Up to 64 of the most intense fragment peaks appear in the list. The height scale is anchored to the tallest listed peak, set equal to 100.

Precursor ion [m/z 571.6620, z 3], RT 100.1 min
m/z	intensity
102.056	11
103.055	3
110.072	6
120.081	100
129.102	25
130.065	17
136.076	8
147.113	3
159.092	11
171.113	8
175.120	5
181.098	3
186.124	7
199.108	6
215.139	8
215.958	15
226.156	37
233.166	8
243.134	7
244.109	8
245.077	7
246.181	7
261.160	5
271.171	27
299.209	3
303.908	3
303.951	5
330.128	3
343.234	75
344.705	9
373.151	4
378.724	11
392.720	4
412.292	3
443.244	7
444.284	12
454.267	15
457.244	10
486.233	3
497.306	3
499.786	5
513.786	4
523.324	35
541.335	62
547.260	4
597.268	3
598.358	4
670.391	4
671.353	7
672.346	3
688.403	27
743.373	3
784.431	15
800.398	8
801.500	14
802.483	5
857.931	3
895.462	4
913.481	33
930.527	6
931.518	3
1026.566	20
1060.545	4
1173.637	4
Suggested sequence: ANKQTAEVALANLKNK (prob. 0.45)
Observed mass: 1711.964 Da
Fragment assignments: y1 (147.113) | y2 (261.160) | b7 (743.373) | b9 (913.481) | b9(2+) (457.244) | b10 (1026.566) | b10(2+) (513.786) | y1-H2O (129.102) | y6-NH3 (670.391) | b9-H2O (895.462) | imm(E) (102.056)

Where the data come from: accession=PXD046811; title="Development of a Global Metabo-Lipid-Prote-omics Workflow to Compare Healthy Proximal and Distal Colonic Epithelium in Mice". Sample origin: Mus musculus. The sample: genotype: wild type; health: healthy. The protein sample was treated with trypsin for digestion. Acquired on Q Exactive HF-X with HCD.